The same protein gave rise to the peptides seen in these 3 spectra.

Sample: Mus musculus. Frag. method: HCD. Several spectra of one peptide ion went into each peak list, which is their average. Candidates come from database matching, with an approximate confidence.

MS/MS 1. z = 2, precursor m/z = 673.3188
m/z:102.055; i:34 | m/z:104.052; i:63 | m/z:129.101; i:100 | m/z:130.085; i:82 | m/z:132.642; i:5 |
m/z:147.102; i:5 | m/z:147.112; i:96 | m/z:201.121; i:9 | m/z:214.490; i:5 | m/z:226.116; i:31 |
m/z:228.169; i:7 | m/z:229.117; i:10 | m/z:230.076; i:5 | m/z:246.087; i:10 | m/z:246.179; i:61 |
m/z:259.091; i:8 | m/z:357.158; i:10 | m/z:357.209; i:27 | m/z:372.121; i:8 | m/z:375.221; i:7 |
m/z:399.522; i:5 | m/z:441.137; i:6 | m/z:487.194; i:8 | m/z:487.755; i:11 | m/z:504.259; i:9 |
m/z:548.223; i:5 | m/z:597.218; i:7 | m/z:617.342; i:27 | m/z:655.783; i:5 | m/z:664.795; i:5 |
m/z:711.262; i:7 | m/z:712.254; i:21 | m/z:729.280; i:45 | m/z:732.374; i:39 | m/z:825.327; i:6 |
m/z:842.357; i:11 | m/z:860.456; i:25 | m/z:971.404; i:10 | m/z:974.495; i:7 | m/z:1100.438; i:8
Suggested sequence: Q[-17.0265]EMNKDLEEVK (confidence 99%)
Assigned peaks: 129.101: y1-H2O; 147.112: y1; 130.085: y1-NH3; 104.052: imm. M; 246.179: y2; 729.280: b6; 732.374: y6; 102.055: imm. E; 357.209: y3-H2O; 617.342: y5; 860.456: y7; 712.254: b6-NH3; 842.357: b7; 487.755: y8 2+; 246.087: MN internal; 971.404: b8; 229.117: DL internal; 504.259: y4; 201.121: DL-CO internal; 372.121: b3; 259.091: EE internal; 1100.438: b9; 487.194: DLEE internal; 228.169: y2-H2O; 375.221: y3; 974.495: y8; 597.218: b5-NH3; 711.262: b6-H2O; 825.327: b7-NH3; 664.795: precursor-NH3 2+

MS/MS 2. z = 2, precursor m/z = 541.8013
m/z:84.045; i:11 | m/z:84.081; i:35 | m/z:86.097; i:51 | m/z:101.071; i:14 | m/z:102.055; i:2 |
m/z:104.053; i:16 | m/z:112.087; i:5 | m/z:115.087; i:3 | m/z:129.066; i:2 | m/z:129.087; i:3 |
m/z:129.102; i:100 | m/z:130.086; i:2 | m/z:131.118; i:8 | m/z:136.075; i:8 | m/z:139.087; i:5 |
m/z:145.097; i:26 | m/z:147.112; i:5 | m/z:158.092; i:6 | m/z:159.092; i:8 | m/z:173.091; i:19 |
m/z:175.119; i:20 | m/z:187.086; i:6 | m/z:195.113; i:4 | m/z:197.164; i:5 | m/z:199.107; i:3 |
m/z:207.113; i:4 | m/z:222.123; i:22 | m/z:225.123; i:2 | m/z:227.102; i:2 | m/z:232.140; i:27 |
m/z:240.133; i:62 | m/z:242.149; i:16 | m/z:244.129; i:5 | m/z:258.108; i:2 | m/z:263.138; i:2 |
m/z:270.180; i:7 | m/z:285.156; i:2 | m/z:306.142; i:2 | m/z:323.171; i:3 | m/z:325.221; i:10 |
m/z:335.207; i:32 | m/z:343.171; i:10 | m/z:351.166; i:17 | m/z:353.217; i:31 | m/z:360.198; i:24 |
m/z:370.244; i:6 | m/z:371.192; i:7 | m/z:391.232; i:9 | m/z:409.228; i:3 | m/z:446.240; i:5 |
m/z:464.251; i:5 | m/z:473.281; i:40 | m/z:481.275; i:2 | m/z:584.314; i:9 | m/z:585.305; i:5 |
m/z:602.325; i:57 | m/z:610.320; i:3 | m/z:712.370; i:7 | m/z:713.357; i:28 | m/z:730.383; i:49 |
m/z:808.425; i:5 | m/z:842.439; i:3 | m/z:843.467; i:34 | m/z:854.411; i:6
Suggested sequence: Q[-17.0265]KLQELQGR (confidence 99%)
Assigned peaks: 240.133: b2; 602.325: y5; 86.097: imm. L/I; 730.383: y6; 473.281: y4; 84.081: imm. K-NH3; 843.467: y7; 335.207: b3-H2O; 353.217: b3; 713.357: y6-NH3; 232.140: y2; 360.198: y3; 222.123: b2-H2O; 175.119: y1; 242.149: LQ internal; 101.071: imm. Q; 84.045: a1; 325.221: a3; 343.171: y3-NH3; 584.314: y5-H2O; 371.192: LQE internal; 712.370: y6-H2O; 158.092: y1-NH3; 370.244: KLQ internal; 112.087: imm. R-NH3; 464.251: b4-NH3; 610.320: b5; 258.108: QE internal; 102.055: imm. E; 481.275: b4

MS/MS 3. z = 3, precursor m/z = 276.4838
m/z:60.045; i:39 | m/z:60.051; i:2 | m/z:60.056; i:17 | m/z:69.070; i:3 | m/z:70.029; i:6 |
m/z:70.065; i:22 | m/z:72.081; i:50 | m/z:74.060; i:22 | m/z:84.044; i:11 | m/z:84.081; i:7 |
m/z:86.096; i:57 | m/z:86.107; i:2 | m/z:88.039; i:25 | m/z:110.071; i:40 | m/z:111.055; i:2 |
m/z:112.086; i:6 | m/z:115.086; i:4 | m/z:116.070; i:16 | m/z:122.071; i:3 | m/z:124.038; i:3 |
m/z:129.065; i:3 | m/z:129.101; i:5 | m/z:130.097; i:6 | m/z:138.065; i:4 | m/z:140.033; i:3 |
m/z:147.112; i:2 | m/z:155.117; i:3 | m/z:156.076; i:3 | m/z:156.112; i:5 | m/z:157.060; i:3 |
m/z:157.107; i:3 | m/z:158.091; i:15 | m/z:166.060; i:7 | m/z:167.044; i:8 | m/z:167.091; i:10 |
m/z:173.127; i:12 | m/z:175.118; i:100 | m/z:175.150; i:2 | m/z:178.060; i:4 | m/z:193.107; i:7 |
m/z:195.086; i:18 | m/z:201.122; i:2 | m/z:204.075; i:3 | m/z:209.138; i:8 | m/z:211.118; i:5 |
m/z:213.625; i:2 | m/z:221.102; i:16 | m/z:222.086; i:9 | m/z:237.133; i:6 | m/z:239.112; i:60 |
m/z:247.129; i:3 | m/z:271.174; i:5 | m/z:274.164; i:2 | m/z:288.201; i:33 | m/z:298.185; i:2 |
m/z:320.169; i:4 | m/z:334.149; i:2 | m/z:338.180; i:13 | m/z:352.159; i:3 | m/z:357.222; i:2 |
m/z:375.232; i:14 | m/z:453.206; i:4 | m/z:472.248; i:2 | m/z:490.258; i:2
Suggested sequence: THVDSLR (confidence 99%)
Assigned peaks: 175.118: y1; 239.112: b2; 86.096: imm. L/I; 72.081: imm. V; 110.071: imm. H; 60.045: imm. S; 288.201: y2; 88.039: imm. D; 74.060: a1; 221.102: b2-H2O; 158.091: y1-NH3; 375.232: y3; 338.180: b3; 173.127: SL-CO internal; 209.138: HV-CO internal; 237.133: HV internal; 112.086: imm. R-NH3; 211.118: a2; 271.174: y2-NH3; 320.169: b3-H2O; 453.206: b4; 352.159: HVD internal; 157.107: y1-H2O; 201.122: SL internal; 357.222: y3-H2O; 490.258: y4; 111.055: b2-H2O 2+; 472.248: y4-H2O

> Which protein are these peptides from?
Apolipoprotein A-I (Apoa1, Q00623).

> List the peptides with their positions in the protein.
QEMNKDLEEVK (107-117), QKLQELQGR (155-163), THVDSLR (177-183).

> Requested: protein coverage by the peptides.
27 of 264 residues covered (10%).